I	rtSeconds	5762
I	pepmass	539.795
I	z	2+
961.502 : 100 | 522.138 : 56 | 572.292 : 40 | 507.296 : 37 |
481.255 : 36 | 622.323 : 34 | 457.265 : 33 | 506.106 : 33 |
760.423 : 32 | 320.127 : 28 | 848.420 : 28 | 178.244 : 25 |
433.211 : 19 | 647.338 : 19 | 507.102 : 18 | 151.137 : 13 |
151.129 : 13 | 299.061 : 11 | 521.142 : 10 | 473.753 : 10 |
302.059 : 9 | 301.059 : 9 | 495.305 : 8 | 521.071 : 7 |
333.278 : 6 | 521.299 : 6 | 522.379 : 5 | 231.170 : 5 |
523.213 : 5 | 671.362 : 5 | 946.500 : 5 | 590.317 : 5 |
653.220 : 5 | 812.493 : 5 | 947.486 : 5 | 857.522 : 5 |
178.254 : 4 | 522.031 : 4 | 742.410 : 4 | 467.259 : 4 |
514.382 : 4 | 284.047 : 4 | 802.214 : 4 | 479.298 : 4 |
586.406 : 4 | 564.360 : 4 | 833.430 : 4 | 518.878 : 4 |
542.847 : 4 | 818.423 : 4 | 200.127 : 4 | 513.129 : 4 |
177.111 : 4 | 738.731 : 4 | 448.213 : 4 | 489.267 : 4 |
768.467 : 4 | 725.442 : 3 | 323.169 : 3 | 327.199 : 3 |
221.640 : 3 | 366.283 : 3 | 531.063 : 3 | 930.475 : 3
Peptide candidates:
1. FLFVDPELV [99%]
Share of listed intensity explained: 36%
Organism: Homo sapiens
Observed mass: 1077.575 Da
Marked peaks:
  231.170 y2
  457.265 y4
  572.292 y5
  671.362 y6
  818.423 y7
  507.296 b4
  622.323 b5
  848.420 b7
  961.502 b8
  479.298 a4

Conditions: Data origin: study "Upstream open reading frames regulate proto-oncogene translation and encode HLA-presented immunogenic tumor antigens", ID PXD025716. Source species: Homo sapiens. Sample conditions: material: CD34-enriched hematopoietic progenitor cells from mobilized blood; clinical group: benign (no hematological malignancy); extract: HLA class I peptides (W6/32 immunoaffinity); method: nano-LC-MS/MS, Orbitrap Fusion Lumos, CID, positive. The workflow contained no protease digestion step. Peptides were fragmented with CID.